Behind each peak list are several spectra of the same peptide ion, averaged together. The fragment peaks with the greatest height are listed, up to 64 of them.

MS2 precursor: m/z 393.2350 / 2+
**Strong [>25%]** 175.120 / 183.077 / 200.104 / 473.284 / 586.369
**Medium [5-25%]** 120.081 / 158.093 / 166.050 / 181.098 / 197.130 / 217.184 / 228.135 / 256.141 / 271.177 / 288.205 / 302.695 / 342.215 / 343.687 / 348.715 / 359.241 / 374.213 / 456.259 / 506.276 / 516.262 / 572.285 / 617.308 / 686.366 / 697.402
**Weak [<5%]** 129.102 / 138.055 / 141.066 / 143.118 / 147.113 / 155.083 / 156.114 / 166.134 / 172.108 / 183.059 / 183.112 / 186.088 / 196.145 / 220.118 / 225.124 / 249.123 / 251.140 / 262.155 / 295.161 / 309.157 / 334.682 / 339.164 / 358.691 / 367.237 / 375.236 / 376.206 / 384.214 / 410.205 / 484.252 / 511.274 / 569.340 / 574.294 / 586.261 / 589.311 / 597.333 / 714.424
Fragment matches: y1-NH3 = 158.093, a2 = 172.108, y1 = 175.120, b2-NH3 = 183.077, int NA = 186.088, b2 = 200.104, int LN = 228.135, y2-NH3 = 271.177, y2 = 288.205, y3-NH3 = 342.215, y3 = 359.241, b4-NH3 = 410.205, y4-NH3 = 456.259, y4 = 473.284, y5-NH3 = 569.340, y5 = 586.369, y6-NH3 = 697.402, y6 = 714.424
Best candidate: AQLNALR [99%]
Molecular formula: C33H60N12O10
Theoretical neutral mass: 784.4555 Da
Intensity explained: 61%
Bond coverage: 6 of 6

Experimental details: The sample originates from Escherichia coli. The spectra were recorded with HCD fragmentation.